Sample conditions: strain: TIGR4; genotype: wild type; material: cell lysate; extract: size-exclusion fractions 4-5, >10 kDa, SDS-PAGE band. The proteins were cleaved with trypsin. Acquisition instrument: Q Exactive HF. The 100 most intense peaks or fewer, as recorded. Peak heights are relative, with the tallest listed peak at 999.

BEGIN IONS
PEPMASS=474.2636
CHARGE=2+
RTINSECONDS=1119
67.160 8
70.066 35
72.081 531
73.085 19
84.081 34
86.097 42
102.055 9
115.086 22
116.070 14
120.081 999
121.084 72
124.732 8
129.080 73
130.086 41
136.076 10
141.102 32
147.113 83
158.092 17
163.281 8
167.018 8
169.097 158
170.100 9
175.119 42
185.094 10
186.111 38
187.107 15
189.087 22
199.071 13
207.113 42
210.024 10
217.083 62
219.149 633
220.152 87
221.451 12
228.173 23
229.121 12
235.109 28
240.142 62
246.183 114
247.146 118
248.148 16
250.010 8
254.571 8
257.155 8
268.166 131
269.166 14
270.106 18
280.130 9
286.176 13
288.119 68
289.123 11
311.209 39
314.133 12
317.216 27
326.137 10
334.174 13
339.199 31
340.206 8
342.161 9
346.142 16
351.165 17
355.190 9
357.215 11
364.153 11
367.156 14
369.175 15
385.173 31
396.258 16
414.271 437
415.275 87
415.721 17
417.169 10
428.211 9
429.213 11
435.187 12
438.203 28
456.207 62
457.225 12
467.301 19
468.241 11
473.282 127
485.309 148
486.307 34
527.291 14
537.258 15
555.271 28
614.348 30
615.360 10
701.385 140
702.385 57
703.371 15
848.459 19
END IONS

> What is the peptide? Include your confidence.
VFSEAPAVK (confident, 99%)

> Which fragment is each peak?
70.07 (P immonium) | 72.08 (V immonium) | 73.09 (V immonium 13C) | 84.08 (K-NH3 immonium) | 102.06 (E immonium) | 120.08 (F immonium) | 121.08 (F immonium 13C) | 130.09 (y1-NH3) | 141.10 (int AP-CO) | 147.11 (y1) | 169.10 (int AP) | 170.10 (int AP 13C) | 189.09 (int SE-CO) | 199.07 (int SE-H2O) | 207.11 (int FS-CO) | 217.08 (int SE) | 219.15 (a2) | 220.15 (a2 13C) | 228.17 (y2-H2O) | 235.11 (int FS) | 246.18 (y2) | 247.15 (b2) | 248.15 (b2 13C) | 268.17 (int PAV) | 269.17 (int PAV 13C) | 288.12 (int SEA) | 289.12 (int SEA 13C) | 317.22 (y3) | 334.17 (b3) | 346.14 (int FSE-H2O) | 364.15 (int FSE) | 369.18 (int EAPA) | 385.17 (int SEAP) | 396.26 (y4-H2O) | 414.27 (y4) | 415.28 (y4 13C) | 415.72 (y8-H2O^2) | 435.19 (int FSEA) | 485.31 (y5) | 614.35 (y6) | 701.39 (y7) | 702.39 (y7 13C) | 848.46 (y8)

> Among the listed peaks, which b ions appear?
b2 and b3.